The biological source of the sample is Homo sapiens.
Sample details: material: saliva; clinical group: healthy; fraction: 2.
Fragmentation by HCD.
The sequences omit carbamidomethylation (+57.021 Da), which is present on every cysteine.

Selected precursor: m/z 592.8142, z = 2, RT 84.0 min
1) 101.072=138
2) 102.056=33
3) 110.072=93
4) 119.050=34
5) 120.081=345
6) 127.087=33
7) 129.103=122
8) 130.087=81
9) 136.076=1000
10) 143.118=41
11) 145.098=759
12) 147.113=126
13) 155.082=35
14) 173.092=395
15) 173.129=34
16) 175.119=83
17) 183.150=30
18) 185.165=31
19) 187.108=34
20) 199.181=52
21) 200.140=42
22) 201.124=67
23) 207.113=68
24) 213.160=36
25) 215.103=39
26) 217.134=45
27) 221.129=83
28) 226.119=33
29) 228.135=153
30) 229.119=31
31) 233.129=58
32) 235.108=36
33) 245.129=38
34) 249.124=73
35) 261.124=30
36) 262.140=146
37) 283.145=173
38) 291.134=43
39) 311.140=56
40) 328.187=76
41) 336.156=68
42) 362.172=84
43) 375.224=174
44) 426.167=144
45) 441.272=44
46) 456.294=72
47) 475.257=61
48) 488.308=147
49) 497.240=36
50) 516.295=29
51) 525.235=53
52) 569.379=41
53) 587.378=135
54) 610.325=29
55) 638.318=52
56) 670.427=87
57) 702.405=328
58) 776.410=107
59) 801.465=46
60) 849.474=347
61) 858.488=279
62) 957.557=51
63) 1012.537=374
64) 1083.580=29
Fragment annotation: Imm-F 120.08, y1-H2O 129.10, y1-NH3 130.09, Imm-Y 136.08, a2 145.10, y1 147.11, b2-H2O 155.08, b2 173.09, internal VL-CO 185.17, internal DV-CO 187.11, internal LD-CO 201.12, internal AY-CO 207.11, internal VL 213.16, internal DV 215.10, internal LD 229.12, internal AY 235.11, y2 262.14, internal YF-CO 283.15, internal YF 311.14, internal DVL 328.19, b3 336.16, internal FDV 362.17, y3 375.22, internal YFD 426.17, internal DVLL 441.27, internal FDVL 475.26, y4 488.31, internal YFDV 525.24, y5 587.38, y6 702.41, y7 849.47, y8 1012.54, y9 1083.58
Peptide: TAYFDVLLDK [confident, 99%]
Cleavages seen: 9 of 9; From protein: Protein mab-21-like 4 (MAB21L4, Q08AI8); Location: 408-417; Protein's organism: Homo sapiens; Measured neutral mass: 1183.614 Da